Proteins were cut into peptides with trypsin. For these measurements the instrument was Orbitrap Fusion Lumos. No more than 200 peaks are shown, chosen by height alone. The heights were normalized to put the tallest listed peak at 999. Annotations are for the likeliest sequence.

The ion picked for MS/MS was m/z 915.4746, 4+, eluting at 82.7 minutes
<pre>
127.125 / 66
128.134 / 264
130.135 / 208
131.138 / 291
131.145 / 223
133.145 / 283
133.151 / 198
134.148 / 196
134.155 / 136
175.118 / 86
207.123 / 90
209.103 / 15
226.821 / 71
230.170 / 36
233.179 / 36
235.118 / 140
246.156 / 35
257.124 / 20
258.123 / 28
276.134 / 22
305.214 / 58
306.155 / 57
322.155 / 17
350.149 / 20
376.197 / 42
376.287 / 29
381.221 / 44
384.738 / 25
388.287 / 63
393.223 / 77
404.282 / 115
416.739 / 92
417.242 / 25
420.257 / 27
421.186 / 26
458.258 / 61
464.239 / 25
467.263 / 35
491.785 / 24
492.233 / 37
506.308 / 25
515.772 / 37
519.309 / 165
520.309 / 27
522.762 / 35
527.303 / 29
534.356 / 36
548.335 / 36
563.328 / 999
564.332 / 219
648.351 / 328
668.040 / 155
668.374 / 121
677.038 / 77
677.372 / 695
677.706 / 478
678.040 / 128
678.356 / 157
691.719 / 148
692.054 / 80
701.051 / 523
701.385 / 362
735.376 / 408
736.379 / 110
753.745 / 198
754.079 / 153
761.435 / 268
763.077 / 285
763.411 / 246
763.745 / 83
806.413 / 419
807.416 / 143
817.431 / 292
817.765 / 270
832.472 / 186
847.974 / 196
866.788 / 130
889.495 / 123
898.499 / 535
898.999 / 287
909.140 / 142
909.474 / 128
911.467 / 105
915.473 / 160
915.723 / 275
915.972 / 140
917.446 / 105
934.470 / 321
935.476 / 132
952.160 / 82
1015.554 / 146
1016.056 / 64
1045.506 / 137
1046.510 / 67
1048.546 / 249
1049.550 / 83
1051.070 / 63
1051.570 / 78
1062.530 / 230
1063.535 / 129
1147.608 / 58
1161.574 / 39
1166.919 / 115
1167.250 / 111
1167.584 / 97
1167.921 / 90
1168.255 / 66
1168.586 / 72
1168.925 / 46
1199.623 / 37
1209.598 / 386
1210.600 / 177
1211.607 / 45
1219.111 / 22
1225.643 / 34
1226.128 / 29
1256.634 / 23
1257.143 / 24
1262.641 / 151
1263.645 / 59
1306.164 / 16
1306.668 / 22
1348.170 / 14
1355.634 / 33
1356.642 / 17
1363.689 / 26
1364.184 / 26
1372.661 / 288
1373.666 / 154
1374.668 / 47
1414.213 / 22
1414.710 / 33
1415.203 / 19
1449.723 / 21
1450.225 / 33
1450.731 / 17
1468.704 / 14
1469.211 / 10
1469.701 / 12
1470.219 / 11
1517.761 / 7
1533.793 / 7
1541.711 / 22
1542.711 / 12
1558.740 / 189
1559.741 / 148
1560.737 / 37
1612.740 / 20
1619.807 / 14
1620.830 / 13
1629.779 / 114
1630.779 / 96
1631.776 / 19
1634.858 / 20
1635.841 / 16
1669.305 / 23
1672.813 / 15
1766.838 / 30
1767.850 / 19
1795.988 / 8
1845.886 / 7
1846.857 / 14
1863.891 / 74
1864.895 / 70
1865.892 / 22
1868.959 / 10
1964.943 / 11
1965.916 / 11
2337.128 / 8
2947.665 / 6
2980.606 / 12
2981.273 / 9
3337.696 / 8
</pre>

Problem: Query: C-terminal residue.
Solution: That is arginine (R).

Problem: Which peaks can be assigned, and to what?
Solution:
m/z 175.118: y(1)
m/z 246.156: y(2)
m/z 393.223: y(3)
m/z 506.308: y(4)
m/z 563.328: y(5)
m/z 678.356: y(6)
m/z 735.376: y(7)
m/z 806.413: y(8)
m/z 934.470: y(9)
m/z 1062.530: y(10)
m/z 1209.598: y(11)
m/z 1372.661: y(12)
m/z 1558.740: y(13)
m/z 1629.779: y(14)
m/z 1766.838: y(15)
m/z 1863.891: y(16)
m/z 1964.943: y(17)
m/z 1256.634: y(19)^2+
m/z 1306.164: y(20)^2+
m/z 1363.689: y(21)^2+
m/z 1414.213: y(22)^2+
m/z 1449.723: y(23)^2+
m/z 404.282: b(1)
m/z 519.309: b(2)
m/z 648.351: b(3)
m/z 761.435: b(4)
m/z 832.472: b(5)
m/z 1048.546: b(7)
m/z 1147.608: b(8)
m/z 1262.641: b(9)
m/z 847.974: b(10)^2+
m/z 1795.988: b(11)
m/z 898.499: b(11)^2+
m/z 1015.554: b(13)^2+
m/z 677.372: b(13)^3+
m/z 1051.070: b(14)^2+
m/z 701.051: b(14)^3+
m/z 763.077: b(15)^3+
m/z 1225.643: b(16)^2+
m/z 817.431: b(16)^3+
m/z 909.140: b(18)^3+
m/z 376.197: y(3)-17
m/z 917.446: y(9)-17
m/z 1045.506: y(10)-17
m/z 1355.634: y(12)-17
m/z 1541.711: y(13)-17
m/z 1612.740: y(14)-17
m/z 1846.857: y(16)-17
m/z 889.495: b(11)-18^2+
m/z 376.287: a(1)
m/z 915.473: prec^4+
m/z 207.123: int(PH-28)
m/z 209.103: int(HA)
m/z 235.118: int(PH)
m/z 257.124: int(QQ)
m/z 258.123: int(AW)
m/z 276.134: int(FQ)
m/z 306.155: int(PHA)
m/z 322.155: int(WY-28)
m/z 350.149: int(WY)
m/z 421.186: int(AWY)
m/z 492.233: int(PHAW)
m/z 534.356: int(K(tmtpro)T)
m/z 548.335: int(DK(tmtpro))
m/z 305.214: tag ion
m/z 127.125: reporter ion
m/z 128.134: reporter ion
m/z 130.135: reporter ion
m/z 131.138: reporter ion
m/z 131.145: reporter ion
m/z 133.145: reporter ion
m/z 133.151: reporter ion
m/z 134.148: reporter ion
m/z 134.155: reporter ion
m/z 520.309: b(2) M+1
m/z 564.332: y(5) M+1
m/z 677.706: b(13)^3+ M+1
m/z 678.040: b(13)^3+ M+2
m/z 701.385: b(14)^3+ M+1
m/z 736.379: y(7) M+1
m/z 763.411: b(15)^3+ M+1
m/z 763.745: b(15)^3+ M+2
m/z 807.416: y(8) M+1
m/z 817.765: b(16)^3+ M+1
m/z 898.999: b(11)^2+ M+1
m/z 909.474: b(18)^3+ M+1
m/z 915.723: prec^4+ M+1
m/z 915.972: prec^4+ M+2
m/z 935.476: y(9) M+1
m/z 1016.056: b(13)^2+ M+1
m/z 1046.510: y(10)-17 M+1
m/z 1049.550: b(7) M+1
m/z 1051.570: b(14)^2+ M+1
m/z 1063.535: y(10) M+1
m/z 1210.600: y(11) M+1
m/z 1211.607: y(11) M+2
m/z 1257.143: y(19)^2+ M+1
m/z 1263.645: b(9) M+1
m/z 1306.668: y(20)^2+ M+1
m/z 1356.642: y(12)-17 M+1
m/z 1364.184: y(21)^2+ M+1
m/z 1373.666: y(12) M+1
m/z 1374.668: y(12) M+2
m/z 1414.710: y(22)^2+ M+1
m/z 1415.203: y(22)^2+ M+2
m/z 1450.225: y(23)^2+ M+1
m/z 1450.731: y(23)^2+ M+2
m/z 1542.711: y(13)-17 M+1
m/z 1559.741: y(13) M+1
m/z 1560.737: y(13) M+2
m/z 1630.779: y(14) M+1
m/z 1631.776: y(14) M+2
m/z 1767.850: y(15) M+1
m/z 1864.895: y(16) M+1
m/z 1865.892: y(16) M+2

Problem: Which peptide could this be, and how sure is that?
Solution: (tmtpro)-VDEIATDVDK(tmtpro)TPHAWYFQQAGN(deam)GIFAR
How sure: firm, 99%

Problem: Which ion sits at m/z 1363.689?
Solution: m/z 1363.689 is assigned as y(21)^2+, that is, the last 21 residues (DVDKTPHAWYFQQAGNGIFAR), charge 2+.

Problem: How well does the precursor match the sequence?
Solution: We calculate m/z 915.4751, so the error is -0.5 ppm.

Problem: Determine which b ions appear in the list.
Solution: b1, b2, b3, b4, b5, b7, b8, b9, b10, b11, b13, b14, b15, b16 and b18.

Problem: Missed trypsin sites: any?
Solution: 1; cleavage was missed after K10.